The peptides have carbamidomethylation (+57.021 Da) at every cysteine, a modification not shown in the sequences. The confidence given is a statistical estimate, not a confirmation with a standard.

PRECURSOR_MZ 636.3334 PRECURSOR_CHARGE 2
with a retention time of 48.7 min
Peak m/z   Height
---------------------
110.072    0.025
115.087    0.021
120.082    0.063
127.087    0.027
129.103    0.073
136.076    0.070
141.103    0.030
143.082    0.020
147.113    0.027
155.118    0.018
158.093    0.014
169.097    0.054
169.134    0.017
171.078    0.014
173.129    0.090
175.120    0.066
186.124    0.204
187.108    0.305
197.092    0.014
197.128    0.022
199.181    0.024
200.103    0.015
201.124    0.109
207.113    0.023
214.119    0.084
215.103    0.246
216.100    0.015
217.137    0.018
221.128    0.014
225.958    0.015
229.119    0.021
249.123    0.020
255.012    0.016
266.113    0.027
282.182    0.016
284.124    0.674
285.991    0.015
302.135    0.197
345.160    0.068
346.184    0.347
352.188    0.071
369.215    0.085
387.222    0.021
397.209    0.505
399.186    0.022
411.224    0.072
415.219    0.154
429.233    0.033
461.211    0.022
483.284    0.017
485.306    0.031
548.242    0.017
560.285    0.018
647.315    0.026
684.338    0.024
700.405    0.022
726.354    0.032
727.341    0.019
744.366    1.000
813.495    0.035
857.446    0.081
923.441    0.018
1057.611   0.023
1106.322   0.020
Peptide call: DVSLIPSVDGGGR [0.99]
Molecular formula: C53H90N16O20; Monoisotopic mass: 1270.6517 Da; Mass error: +0.4 ppm; Bond coverage: 9 of 12; Protein: Hexokinase-3 (HK3, P52790); Protein's organism: Homo sapiens; Precursor neutral mass: 1270.652 Da
Ion assignments:
y8 744.37
b3-H2O 284.12
b4-H2O 397.21
y4 346.18
a2 187.11
b2 215.10
b3 302.14
b4 415.22
int SL 201.12
int SL-CO 173.13
y9 857.45
y1 175.12
y8-H2O 726.35
y7 647.32
y5 461.21
int PSVD 399.19
a4 387.22
y8-NH3 727.34
y6 560.29
y1-NH3 158.09
b2-H2O 197.09

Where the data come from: The sample material stems from Homo sapiens. Peptide fragmentation: HCD.